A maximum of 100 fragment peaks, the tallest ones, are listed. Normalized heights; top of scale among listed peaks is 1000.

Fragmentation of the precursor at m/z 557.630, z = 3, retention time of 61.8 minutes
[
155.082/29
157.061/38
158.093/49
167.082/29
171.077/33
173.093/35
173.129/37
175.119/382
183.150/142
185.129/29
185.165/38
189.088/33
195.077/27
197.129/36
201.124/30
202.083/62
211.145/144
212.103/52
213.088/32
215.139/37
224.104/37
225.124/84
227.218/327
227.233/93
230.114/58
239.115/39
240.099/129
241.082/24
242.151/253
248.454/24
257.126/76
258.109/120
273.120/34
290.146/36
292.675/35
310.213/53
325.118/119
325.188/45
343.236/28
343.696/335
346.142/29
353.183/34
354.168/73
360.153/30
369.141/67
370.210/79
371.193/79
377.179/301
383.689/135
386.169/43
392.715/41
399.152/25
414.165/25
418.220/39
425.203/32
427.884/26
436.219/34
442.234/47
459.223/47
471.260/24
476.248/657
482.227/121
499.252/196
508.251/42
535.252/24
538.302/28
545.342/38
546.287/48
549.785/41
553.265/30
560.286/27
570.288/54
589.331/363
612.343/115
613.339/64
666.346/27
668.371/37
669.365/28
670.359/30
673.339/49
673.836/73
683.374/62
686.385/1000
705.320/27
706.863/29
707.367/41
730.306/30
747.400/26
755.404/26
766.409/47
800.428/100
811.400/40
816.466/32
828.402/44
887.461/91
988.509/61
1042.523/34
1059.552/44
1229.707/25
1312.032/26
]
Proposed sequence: IQQEIATSNPLVSDR
Conf.: almost certain, 99%
Mods: none
Molecular formula: C70H119N21O26
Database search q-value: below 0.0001
Source protein: Ubiquitin thioesterase (otub1b, F6P1A9)
Position in protein: 32-46
Protein's organism: Danio rerio
Neutral mass: 1669.868 Da
Residues whose order the peaks leave open: I1-Q2
Fragment assignments:
155.08: int(AT-H2O)
158.09: y1-NH3
171.08: int(TS-H2O)
173.09: int(AT)
175.12: y1
183.15: int(PL-CO)
185.13: int(IA)
189.09: int(TS)
202.08: int(SN)
211.15: int(PL)
212.10: int(NP)
225.12: b2-NH3
230.11: y4-NH3²⁺
240.10: int(QE-H2O)
242.15: b2
257.13: int(QQ)
258.11: int(QE)
273.12: y2-NH3
290.15: y2
310.21: int(PLV)
325.19: int(NPL)
343.70: y6²⁺
353.18: b3-NH3
360.15: y3-NH3
370.21: b3
371.19: int(QEI)
377.18: y3
386.17: int(QQE)
442.23: int(QEIA)
459.22: y4-NH3
471.26: a4
476.25: y4
482.23: b4-NH3
499.25: b4
589.33: y5
612.34: b5
666.35: b6-NH3
668.37: y6-H2O
683.37: b6
686.39: y6
706.86: y13-NH3²⁺
707.37: y13-NH3²⁺+i
766.41: b7-H2O
800.43: y7
887.46: y8
988.51: y9
1042.52: y10-NH3
1059.55: y10

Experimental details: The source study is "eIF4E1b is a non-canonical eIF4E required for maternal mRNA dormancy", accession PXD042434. The sample was obtained from Danio rerio. The proteins underwent trypsin digestion. The technique used to fragment the peptides was HCD.